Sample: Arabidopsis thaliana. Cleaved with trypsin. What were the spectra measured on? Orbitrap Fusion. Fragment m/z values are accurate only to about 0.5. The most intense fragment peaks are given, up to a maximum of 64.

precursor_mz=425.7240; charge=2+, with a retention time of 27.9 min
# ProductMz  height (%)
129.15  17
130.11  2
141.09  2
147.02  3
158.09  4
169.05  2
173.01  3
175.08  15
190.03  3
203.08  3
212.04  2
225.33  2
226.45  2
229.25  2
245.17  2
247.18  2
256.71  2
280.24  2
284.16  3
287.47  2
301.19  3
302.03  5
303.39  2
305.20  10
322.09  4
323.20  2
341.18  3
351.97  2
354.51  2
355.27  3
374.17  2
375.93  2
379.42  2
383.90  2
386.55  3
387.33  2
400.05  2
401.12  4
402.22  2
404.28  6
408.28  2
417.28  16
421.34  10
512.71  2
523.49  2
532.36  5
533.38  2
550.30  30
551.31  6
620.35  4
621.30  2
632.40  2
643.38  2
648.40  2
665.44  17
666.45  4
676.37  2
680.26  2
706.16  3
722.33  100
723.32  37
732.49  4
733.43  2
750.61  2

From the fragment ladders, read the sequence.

Precursor: m/z 425.7240; charge: 2+; neutral mass: 849.433 Da.

y series, C-terminal end first, starting from the mass of water plus a proton (19.018):
y1 175.08: +156.06 = R
y3 421.34: +246.26 = a gap, perhaps D + M, or F + V, or M(+15.99) + V
y4 550.30: +128.96 = E
y5 665.44: +115.14 = D
y6 722.33: +56.89 = G
Step from the last y ion to MH+: 128.11 = K/Q

Reading the b ions from the N-terminus, with a proton (1.007) as the start:
b ion 301.19: +300.18 = a gap, perhaps H + Y, or N + W
b ion 676.37: +375.18 = residues not identified by this step
Last b ion to whole peptide (MH+, less water): 156.06 = R

These steps get as far as (K/Q)GDE(246.26 Da)R, leaving the gaps open.

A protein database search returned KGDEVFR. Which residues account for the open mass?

The gap of 246.26 is VF, calculated 246.137.
The whole peptide comes to 849.434 Da, against 849.433 measured.

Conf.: near certain, 99%
Annotated peaks:
- y1, 175.08
- b3-NH3, 284.16
- b3, 301.19
- y2-NH3, 305.20
- y3-NH3, 404.28
- y3, 421.34
- y4-H2O, 532.36
- y4, 550.30
- y4 M+1, 551.31
- y5, 665.44
- y5 M+1, 666.45
- b6, 676.37
- y6, 722.33
- y6 M+1, 723.32